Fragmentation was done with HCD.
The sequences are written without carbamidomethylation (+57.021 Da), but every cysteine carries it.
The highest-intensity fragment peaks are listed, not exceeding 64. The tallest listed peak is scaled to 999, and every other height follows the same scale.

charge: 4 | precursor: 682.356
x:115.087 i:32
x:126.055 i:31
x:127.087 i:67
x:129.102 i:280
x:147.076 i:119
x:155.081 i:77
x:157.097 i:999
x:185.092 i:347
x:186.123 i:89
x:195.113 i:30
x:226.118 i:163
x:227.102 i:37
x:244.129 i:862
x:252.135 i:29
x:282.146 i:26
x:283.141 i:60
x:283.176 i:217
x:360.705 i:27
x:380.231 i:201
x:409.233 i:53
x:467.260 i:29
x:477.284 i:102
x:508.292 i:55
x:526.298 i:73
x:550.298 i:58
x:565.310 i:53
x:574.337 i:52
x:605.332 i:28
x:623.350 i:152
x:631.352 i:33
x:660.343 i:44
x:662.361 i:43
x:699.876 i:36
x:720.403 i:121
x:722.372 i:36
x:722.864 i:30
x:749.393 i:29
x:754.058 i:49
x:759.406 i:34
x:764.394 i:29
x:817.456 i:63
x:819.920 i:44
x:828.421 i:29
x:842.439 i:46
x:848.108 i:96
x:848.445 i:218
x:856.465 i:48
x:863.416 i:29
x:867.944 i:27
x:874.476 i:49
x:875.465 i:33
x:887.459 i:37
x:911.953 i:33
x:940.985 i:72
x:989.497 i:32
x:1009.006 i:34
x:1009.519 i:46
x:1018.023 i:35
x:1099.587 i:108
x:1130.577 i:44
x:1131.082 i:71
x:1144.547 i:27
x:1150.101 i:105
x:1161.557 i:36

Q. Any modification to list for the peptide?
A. Negative.

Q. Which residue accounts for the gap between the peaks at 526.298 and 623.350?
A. With a residue mass of 97.053, proline (P) matches the gap of 97.052.

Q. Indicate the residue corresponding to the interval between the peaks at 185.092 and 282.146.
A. Taking the difference yields 97.054, in agreement with proline (P), residue mass 97.053.

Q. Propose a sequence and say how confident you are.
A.
1. SPPGKPQGPPQQEGNKPQGPPPPGKPQ	0.99

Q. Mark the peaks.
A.
127.09  int. PG-CO
147.08  y1
155.08  int. PG
157.10  a2
185.09  b2
186.12  int. GK
195.11  int. PP
226.12  y2-H2O
227.10  y2-NH3
244.13  y2
252.14  int. PPG
282.15  b3
283.14  int. PQG
283.18  int. PGK
360.71  y7(2+)
380.23  int. PPGK
409.23  y8(2+)
467.26  b5
477.28  int. PPGKP
526.30  y5
550.30  y11(2+)
565.31  int. PGKPQG
574.34  int. PPPPGK
623.35  y6
699.88  y14(2+)
720.40  y7
749.39  b8
754.06  y22(3+)
764.39  y15(2+)
817.46  y8
819.92  y16-NH3(2+)
828.42  y16(2+)
848.11  y25(3+)
848.45  y25(3+) 13C
874.48  y9
940.99  y18(2+)
1009.01  y20-H2O(2+)
1018.02  y20(2+)
1099.59  y11
1130.58  y22(2+)
1131.08  y22(2+) 13C

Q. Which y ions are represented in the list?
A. y1, y2, y5, y6, y7, y8, y9, y11, y14, y15, y16, y18, y20, y22 and y25.

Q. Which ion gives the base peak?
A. At m/z 157.097 the ion is a2, which denotes the first 2 residues (SP), charge 1+, minus CO.

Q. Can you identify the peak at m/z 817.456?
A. m/z 817.456: y8, the last 8 residues (PPPPGKPQ), charge 1+.